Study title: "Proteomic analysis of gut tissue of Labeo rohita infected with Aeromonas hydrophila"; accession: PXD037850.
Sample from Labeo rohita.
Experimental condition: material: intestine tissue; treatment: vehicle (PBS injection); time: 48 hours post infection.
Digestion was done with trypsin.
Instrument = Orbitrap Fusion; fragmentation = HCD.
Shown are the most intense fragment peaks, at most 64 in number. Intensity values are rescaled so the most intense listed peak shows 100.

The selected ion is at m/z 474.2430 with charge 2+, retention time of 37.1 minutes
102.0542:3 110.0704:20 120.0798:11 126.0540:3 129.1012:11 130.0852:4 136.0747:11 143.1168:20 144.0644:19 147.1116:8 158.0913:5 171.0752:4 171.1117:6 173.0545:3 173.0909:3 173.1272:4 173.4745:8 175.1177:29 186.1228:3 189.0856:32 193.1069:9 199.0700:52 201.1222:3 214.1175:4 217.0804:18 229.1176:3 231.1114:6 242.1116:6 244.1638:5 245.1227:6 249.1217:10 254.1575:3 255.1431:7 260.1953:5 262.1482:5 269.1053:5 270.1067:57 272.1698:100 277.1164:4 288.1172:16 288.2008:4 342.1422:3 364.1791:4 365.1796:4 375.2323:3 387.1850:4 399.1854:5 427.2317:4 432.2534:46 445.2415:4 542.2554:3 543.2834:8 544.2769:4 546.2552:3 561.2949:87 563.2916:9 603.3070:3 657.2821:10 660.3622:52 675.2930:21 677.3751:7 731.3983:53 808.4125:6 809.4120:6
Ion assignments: 102.0542 Imm-E, 143.1168 int(AV-CO), 158.0913 y1-NH3, 171.1117 int(AV), 173.0909 int(TA), 173.1272 int(LS-CO), 175.1177 y1, 189.0856 a2, 199.0700 b2-H2O, 201.1222 int(LS), 217.0804 b2, 229.1176 int(VE), 245.1227 y2-NH3, 262.1482 y2, 270.1067 b3-H2O, 288.1172 b3, 375.2323 y3, 387.1850 b4, 432.2534 y4, 543.2834 y5-H2O, 561.2949 y5, 660.3622 y6, 731.3983 y7
Leading candidate: DTAVEGLSR (confidence 0.99)
Mods: none; Calculated mass: 946.4720 Da; Precursor mass error: -0.6 ppm; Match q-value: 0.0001; Taxon: Labeo rohita; Measured neutral mass: 946.471 Da; Order not fixed by the main ion series: D1-T2